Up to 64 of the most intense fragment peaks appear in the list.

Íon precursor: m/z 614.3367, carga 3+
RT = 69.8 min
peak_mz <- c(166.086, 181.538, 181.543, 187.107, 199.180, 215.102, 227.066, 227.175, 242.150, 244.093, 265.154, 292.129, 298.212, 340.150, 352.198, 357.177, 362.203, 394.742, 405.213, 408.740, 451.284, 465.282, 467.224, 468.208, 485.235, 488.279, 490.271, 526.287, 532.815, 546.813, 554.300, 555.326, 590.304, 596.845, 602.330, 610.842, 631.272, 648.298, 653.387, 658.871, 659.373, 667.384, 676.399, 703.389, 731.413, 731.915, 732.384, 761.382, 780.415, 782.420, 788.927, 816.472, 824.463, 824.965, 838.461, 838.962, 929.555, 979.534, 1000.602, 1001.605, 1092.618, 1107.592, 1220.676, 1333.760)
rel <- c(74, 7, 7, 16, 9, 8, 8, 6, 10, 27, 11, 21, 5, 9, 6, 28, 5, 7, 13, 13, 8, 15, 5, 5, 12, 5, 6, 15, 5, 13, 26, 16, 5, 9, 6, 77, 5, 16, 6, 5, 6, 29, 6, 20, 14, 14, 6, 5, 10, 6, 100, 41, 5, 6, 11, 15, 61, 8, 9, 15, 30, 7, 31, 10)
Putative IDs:
1. LPINHQIIYQLQDVF (prob. 98%)
Mods: none
Molecular formula: C87H133N21O23
Monoisotopic mass: 1839.9883 Da
Intensity explained: 76%
Source protein: 26S proteasome non-ATPase regulatory subunit 7 (PSMD7, P51665)
Protein's organism: Homo sapiens
Peptide ends: one end was not made by the enzyme
Stretches of unproven order: L1-Q6
Matched peaks:
ion	m/z
y1+	166.086
int(DV-CO)	187.107
int(II-CO)	199.180
int(DV)	215.102
int(II)	227.175
int(QI)	242.150
int(QD)	244.093
y2+	265.154
int(YQ)	292.129
b6++	352.198
int(LQD)	357.177
int(IYQ)	405.213
b7++	408.740
b8++	465.282
int(QLQD)	485.235
b9++	546.813
int(PINHQ)	590.304
b10-NH3++	602.330
b10++	610.842
b11-NH3++	658.871
b11-NH3++ isotope	659.373
b11++	667.384
b6+	703.389
b12++	731.413
b12++ isotope	731.915
b13-NH3++	780.415
b13++	788.927
b7+	816.472
b14++	838.461
b14++ isotope	838.962
b8+	929.555
b9+	1092.618
b10+	1220.676
b11+	1333.760

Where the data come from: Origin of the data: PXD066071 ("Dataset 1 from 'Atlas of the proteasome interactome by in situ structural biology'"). The biological source of the sample is Homo sapiens. In situ photo-crosslinking (SDA, UV) of HCT116 cells with a tagged proteasome subunit, followed by pull-down and crosslinking mass spectrometry to map proteasome interactions. These runs are size-exclusion fractions of enriched crosslinked peptides from the 26S proteasome, measured with a BoxCar method. The sample: treatment: in situ SDA crosslinking with UV; fraction: SEC fraction 8. The proteins underwent trypsin digestion. The instrument in this experiment was Orbitrap Eclipse.